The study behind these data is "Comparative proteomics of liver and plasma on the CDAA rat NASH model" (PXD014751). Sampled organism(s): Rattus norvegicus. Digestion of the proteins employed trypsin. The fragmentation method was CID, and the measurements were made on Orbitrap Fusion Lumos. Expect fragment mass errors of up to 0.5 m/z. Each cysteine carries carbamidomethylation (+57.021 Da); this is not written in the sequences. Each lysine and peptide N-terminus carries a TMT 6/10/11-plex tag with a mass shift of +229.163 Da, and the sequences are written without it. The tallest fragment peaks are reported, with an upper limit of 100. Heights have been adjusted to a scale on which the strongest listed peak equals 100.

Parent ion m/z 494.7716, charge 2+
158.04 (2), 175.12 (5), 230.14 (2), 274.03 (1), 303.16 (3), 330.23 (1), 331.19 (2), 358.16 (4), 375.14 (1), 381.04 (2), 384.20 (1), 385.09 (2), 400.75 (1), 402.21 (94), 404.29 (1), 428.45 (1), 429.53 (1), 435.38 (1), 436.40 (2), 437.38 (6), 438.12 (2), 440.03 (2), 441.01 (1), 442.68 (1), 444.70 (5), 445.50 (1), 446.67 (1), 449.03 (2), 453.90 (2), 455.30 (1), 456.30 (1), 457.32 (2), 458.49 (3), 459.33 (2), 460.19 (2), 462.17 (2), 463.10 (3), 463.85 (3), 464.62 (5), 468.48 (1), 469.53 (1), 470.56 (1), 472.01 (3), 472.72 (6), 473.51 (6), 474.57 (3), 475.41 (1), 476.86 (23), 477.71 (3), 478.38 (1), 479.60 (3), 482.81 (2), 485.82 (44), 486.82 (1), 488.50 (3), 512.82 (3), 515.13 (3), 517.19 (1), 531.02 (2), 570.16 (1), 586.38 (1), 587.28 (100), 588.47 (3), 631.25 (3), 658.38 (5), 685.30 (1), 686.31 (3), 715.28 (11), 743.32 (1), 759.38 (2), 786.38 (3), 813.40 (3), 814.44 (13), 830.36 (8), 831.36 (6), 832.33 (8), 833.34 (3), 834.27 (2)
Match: QNDAGVR [0.99]
Mods: only the fixed ones; Precursor error: -1.4 ppm; Cleavage: one end was not made by the enzyme; Residues the ladder does not order: N2-D3
Peaks accounted for:
mz,ion
158.04,y(1)-NH3
175.12,y(1)
358.16,b(1)
402.21,y(4)
485.82,precursor-H2O 2+
587.28,b(3)
588.47,b(3) isotope
631.25,y(6)
658.38,b(4)
715.28,b(5)
786.38,a(6)
814.44,b(6)